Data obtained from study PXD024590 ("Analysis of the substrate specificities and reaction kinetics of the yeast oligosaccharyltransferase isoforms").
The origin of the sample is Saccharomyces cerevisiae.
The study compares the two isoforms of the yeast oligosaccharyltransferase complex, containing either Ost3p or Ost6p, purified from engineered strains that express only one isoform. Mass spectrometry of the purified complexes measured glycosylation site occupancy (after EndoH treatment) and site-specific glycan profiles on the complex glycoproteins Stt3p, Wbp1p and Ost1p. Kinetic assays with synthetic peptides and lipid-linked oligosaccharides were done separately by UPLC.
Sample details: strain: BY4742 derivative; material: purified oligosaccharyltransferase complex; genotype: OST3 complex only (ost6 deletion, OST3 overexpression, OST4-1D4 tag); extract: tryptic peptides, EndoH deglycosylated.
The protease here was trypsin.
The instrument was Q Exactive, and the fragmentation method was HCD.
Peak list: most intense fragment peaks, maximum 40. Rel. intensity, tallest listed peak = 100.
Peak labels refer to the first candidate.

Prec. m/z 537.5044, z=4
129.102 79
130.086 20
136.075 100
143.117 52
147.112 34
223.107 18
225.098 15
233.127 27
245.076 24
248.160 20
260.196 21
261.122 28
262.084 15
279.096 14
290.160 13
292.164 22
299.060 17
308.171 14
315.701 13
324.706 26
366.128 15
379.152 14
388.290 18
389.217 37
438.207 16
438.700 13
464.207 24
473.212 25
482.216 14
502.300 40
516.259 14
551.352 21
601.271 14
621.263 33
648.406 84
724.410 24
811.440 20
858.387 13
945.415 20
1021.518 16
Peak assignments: y1-H2O 129.102, y1-NH3 130.086, imm Y 136.075, a2 143.117, y1 147.112, HS internal 225.098, PY-CO internal 233.127, DE internal 245.076, y2 260.196, PY internal 261.122, YD internal 279.096, b3-H2O 290.160, YK internal 292.164, b3 308.171, y5 2+ 324.706, SYD internal 366.128, y3 388.290, PYK internal 389.217, b9 2+ 438.700, b10-H2O 2+ 473.212, b10 2+ 482.216, PYKI internal 502.300, y4 551.352, b12 2+ 621.263, y5 648.406, b9-H2O 858.387, b10-H2O 945.415, y8 1021.518
Proposed peptide: AVHSHADGTSYDEEPYKIK 99%
Formula: C94H139N25O33; Theoretical neutral mass: 2145.9967 Da; Mass error: -3.8 ppm; Share of listed intensity explained: 80%; Cleavages seen: 10 of 18; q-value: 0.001; Species: Saccharomyces cerevisiae; Peptide ends: one end was not made by the enzyme; Residues whose order the peaks leave open: A1-H3, S4-T9